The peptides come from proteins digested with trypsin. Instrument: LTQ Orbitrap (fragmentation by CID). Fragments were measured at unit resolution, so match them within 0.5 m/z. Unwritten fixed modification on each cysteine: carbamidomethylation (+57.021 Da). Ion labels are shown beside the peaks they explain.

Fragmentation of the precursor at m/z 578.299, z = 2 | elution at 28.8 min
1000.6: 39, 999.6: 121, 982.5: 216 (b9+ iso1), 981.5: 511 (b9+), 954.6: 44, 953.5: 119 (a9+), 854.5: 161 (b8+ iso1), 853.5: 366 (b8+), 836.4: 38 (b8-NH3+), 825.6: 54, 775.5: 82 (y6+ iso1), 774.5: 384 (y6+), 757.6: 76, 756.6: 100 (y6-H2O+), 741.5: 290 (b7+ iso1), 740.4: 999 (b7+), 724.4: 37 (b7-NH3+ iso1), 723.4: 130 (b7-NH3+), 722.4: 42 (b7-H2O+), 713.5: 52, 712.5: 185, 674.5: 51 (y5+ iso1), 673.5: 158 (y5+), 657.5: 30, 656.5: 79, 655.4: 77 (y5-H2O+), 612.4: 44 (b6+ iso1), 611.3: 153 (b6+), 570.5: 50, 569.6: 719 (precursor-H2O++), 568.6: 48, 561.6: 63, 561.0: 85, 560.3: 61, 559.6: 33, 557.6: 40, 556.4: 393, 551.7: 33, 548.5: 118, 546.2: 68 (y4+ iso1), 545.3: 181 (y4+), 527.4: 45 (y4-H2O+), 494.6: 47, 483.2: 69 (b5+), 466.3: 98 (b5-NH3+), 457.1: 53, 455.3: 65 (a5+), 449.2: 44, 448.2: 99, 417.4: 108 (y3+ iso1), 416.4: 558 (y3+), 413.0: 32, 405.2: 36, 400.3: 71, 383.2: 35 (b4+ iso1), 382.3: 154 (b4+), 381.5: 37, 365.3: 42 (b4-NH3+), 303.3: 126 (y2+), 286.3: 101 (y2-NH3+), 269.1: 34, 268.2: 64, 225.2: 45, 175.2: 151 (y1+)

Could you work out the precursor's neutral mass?
The neutral mass is 1154.583 Da, from (m/z − 1.00728) × 2.

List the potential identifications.
[-17.0265]-QGGRTQEIQR (99%)

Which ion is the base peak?
For m/z 740.4, the assignment is b7+: the first 7 residues (QGGRTQE), charge 1+.

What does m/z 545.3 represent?
The signal at m/z 545.3 corresponds to y4+, namely the last 4 residues (EIQR), charge 1+.

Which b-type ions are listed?
b4, b5, b6, b7, b8 and b9.

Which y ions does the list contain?
y1, y2, y3, y4, y5 and y6.